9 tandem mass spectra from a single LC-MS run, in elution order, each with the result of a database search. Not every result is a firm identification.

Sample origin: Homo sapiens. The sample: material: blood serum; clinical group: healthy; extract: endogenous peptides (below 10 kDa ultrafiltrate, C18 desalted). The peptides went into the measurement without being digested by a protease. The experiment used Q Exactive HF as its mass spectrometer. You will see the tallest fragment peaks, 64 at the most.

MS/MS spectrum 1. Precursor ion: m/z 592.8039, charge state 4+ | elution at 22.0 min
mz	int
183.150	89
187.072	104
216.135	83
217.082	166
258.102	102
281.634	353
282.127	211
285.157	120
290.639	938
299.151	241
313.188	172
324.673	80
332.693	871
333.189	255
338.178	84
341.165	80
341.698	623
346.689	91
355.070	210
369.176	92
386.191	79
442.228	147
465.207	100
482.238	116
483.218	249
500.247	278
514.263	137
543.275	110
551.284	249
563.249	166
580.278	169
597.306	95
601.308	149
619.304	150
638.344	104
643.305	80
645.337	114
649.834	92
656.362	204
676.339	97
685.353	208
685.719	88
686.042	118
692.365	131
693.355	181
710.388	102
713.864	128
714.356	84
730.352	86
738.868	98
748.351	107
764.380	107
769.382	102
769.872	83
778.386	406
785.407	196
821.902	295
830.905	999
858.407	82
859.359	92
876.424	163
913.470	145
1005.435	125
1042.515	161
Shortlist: {"QAHLETPDFQLFKNGVAQEPV": "50%"}
Fragment ions:
* 778.386 = b13++
* 281.634 = b5-NH3++
* 656.362 = y12-H2O++
* 913.470 = b16++
* 543.275 = y5
* 769.382 = b13-H2O++
* 714.356 = b12++
* 769.872 = b13-NH3++

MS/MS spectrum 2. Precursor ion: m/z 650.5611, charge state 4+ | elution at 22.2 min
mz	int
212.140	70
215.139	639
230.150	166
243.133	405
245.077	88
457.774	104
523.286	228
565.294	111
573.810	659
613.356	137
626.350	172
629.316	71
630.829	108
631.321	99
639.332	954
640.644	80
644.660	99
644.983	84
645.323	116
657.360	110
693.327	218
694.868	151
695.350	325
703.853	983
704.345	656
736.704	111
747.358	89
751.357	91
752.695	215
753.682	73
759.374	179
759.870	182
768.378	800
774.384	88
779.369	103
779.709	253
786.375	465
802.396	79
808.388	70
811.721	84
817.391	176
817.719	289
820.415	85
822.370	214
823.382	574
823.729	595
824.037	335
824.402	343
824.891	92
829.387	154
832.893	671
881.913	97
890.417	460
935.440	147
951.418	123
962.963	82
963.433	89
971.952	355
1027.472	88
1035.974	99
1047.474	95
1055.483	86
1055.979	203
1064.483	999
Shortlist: {"IETKGQYDEEEMTMQQAKRRQ": "99%"}
Molecular formula: C106H175N33O39S2
Fragment ions:
* 1064.483 = b9
* 703.853 = y11++
* 639.332 = y10++
* 768.378 = y12++
* 832.893 = y13++
* 573.810 = y9++
* 215.139 = a2
* 786.375 = y19+++
* 890.417 = y14++
* 243.133 = b2
* 971.952 = y15++
* 695.350 = y11-NH3++
* 523.286 = y8++
* 752.695 = y18+++
* 1055.979 = y17-NH3++
* 759.870 = y12-NH3++
* 759.374 = y12-H2O++
* 230.150 = internal-TK
* 829.387 = y20+++
* 935.440 = b8
* 565.294 = y9-NH3++
* 657.360 = b6
* 630.829 = y10-NH3++
* 457.774 = y7++
* 1035.974 = y16++
* 881.913 = y14-NH3++
* 1047.474 = b9-NH3
* 963.433 = y15-NH3++
* 245.077 = internal-DE
* 1027.472 = y16-NH3++
* 1055.483 = y17-H2O++
* 820.415 = b7
* 802.396 = b7-H2O
* 212.140 = internal-TK-H2O

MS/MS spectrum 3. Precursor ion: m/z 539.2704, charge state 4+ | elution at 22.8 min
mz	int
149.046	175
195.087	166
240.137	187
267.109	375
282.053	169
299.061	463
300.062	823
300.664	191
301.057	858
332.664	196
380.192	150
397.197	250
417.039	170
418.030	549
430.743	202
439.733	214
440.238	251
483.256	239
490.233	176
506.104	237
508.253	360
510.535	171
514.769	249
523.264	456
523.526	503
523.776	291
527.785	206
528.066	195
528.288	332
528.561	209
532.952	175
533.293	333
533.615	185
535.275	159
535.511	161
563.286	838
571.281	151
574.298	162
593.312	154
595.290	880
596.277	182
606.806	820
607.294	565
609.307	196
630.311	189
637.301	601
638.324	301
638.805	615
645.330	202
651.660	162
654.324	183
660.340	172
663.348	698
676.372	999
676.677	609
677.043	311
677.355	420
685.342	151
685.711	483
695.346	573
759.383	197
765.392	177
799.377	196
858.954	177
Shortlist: {"HELQEKLSPLGEEM(+15.99)RDRA": "90%"}
Molecular formula: C89H148N28O32S
Fragment ions:
* 595.290 = y10++
* 563.286 = y10-CH4SO++
* 606.806 = y11-CH4SO++
* 663.348 = y12-CH4SO++
* 638.805 = y11++
* 637.301 = b5
* 695.346 = y12++
* 523.264 = b9-NH3++
* 267.109 = b2
* 508.253 = b4
* 397.197 = y10+++
* 483.256 = b8++
* 439.733 = b7++
* 430.743 = b7-H2O++
* 759.383 = y13++
* 332.664 = y5++
* 300.664 = y5-CH4SO++
* 765.392 = b6
* 490.233 = b4-H2O
* 380.192 = b3

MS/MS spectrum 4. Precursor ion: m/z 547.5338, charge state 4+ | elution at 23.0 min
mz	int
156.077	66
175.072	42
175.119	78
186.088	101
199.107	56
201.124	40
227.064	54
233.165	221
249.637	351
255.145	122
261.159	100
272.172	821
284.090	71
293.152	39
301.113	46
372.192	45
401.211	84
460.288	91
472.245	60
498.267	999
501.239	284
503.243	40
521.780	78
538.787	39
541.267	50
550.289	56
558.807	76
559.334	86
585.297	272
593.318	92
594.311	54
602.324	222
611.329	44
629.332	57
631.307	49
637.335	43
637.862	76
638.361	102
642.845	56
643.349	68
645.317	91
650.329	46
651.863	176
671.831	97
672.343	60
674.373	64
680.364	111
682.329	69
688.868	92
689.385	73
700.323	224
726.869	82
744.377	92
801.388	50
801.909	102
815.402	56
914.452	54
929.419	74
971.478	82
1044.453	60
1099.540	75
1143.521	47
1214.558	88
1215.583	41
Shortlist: {"FLKAVDTNRASVGQDSPEPR": "99%"}
Molecular formula: C93H151N29O32
Fragment ions:
* 498.267 = y4
* 272.172 = y2
* 249.637 = y4++
* 585.297 = y5
* 700.323 = y6
* 602.324 = b11++
* 233.165 = a2
* 651.863 = b12++
* 255.145 = y2-NH3
* 680.364 = b13++
* 801.909 = b15++
* 186.088 = internal-GQ
* 261.159 = b2
* 593.318 = b11-H2O++
* 460.288 = b4
* 401.211 = y3
* 175.119 = y1
* 558.807 = b10++
* 682.329 = y6-H2O
* 643.349 = b12-NH3++
* 550.289 = b10-NH3++
* 642.845 = b12-H2O++
* 301.113 = internal-GQD
* 293.152 = y5++

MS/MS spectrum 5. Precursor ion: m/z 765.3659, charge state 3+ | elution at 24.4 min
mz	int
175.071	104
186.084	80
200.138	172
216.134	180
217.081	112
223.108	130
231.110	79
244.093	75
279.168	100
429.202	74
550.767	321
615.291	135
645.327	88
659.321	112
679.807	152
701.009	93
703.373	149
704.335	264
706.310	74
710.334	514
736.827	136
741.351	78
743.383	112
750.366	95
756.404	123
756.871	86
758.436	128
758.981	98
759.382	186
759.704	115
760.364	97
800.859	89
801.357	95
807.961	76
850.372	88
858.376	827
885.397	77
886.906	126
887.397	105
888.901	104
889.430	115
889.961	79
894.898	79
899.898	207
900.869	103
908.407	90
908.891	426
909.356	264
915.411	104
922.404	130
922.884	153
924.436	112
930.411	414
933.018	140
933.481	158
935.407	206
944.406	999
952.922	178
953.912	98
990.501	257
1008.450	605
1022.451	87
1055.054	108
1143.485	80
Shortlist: {"ARRQMVNEDEENQDTAKIF": "99%"}
Molecular formula: C94H152N30O35S
Fragment ions:
* 944.406 = b16++
* 858.376 = b14++
* 1008.450 = b17++
* 908.891 = b15++
* 550.767 = b9++
* 899.898 = b15-H2O++
* 935.407 = b16-H2O++
* 679.807 = b11++
* 736.827 = b12++
* 615.291 = b10++
* 759.704 = precursor-NH3+++
* 279.168 = y2
* 801.357 = b13++ 13C
* 800.859 = b13++

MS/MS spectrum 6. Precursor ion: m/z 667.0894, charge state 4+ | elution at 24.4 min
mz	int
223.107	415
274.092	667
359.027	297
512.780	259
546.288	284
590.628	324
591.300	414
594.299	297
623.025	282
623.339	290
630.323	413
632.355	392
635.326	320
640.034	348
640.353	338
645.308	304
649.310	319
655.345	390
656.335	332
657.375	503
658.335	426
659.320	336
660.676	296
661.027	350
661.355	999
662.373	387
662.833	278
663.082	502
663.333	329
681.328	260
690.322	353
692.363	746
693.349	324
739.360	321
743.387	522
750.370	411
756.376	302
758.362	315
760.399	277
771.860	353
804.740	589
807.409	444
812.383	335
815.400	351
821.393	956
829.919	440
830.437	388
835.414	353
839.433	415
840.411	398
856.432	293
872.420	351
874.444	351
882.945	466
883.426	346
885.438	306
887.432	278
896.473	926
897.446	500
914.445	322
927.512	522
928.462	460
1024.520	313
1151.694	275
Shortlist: {"(-17.03)-QGKTEKHESQKDYVKGFGGKFGVQ": "90%"}
Molecular formula: C119H181N33O37
Fragment ions:
* 821.393 = b14++
* 896.473 = y9
* 692.363 = y7
* 663.082 = precursor-NH3++++ 13C
* 928.462 = y17-H2O++
* 807.409 = b22+++
* 839.433 = y8
* 840.411 = b23+++
* 655.345 = b6
* 690.322 = b12++
* 771.860 = b13++
* 812.383 = b14-H2O++
* 663.333 = precursor-NH3++++ 13C2
* 590.628 = b15+++
* 739.360 = b20+++
* 635.326 = y12-NH3++
* 885.438 = b15++
* 662.833 = precursor-NH3++++
* 681.328 = b12-H2O++
* 512.780 = y10++

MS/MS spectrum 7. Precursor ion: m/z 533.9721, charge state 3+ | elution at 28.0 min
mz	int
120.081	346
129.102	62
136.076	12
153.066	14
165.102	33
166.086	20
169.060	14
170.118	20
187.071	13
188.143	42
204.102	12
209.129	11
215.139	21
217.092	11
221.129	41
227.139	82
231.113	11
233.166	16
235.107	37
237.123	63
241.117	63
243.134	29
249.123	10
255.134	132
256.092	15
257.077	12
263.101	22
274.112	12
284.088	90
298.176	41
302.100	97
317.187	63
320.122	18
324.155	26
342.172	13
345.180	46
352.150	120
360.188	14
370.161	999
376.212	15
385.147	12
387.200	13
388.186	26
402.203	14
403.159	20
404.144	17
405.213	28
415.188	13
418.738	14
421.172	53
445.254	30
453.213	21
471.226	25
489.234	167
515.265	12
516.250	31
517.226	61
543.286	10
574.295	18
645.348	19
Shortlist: {"SGVTGARAAARRGLGSL": "50%", "ITIKIHSKAFHASF": "5%"}
Fragment ions, taking the likeliest candidate:
* 345.180 = b4
* 402.203 = b5
* 342.172 = b8-NH3++

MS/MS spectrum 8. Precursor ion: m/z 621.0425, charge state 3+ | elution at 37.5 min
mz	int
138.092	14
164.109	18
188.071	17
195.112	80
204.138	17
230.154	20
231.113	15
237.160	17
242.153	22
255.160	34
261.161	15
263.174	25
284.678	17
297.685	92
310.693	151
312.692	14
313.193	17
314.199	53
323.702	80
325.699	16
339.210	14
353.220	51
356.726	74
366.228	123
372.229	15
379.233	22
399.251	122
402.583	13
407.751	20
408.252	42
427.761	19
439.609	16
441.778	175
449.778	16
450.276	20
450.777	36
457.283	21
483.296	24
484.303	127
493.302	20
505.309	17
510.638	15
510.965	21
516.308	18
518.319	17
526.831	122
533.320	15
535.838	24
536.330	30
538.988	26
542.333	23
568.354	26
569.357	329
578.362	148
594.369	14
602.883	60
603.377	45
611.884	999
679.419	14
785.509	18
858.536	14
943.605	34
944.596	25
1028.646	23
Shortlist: {"ALGLGGAVLGVGLSLGPVPLT": "40%", "IIRYGPGHGLLQRRKP": "20%"}
Fragment ions, taking the likeliest candidate:
* 242.153 = b3

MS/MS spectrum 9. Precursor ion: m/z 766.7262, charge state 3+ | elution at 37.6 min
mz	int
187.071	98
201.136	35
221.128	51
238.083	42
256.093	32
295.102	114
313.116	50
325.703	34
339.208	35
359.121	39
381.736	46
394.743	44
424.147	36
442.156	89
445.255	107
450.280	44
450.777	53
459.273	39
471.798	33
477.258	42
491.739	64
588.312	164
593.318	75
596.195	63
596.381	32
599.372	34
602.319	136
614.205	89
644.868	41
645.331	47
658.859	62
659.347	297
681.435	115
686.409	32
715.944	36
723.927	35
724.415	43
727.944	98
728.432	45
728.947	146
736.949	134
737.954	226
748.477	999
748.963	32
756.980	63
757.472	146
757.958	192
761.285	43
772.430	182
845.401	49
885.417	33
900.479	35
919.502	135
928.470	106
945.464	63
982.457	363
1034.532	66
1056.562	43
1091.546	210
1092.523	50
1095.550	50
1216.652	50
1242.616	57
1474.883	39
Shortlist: {"(-17.03)-QIRQQQYKFLPSELRDEH": "90%"}
Molecular formula: C102H156N30O31
Fragment ions:
* 982.457 = y8
* 602.319 = b9++
* 928.470 = b7
* 593.318 = b9-H2O++
* 491.739 = y8++
* 658.859 = b10++
* 1242.616 = y10
* 1095.550 = y9
* 1056.562 = b8
* 885.417 = y7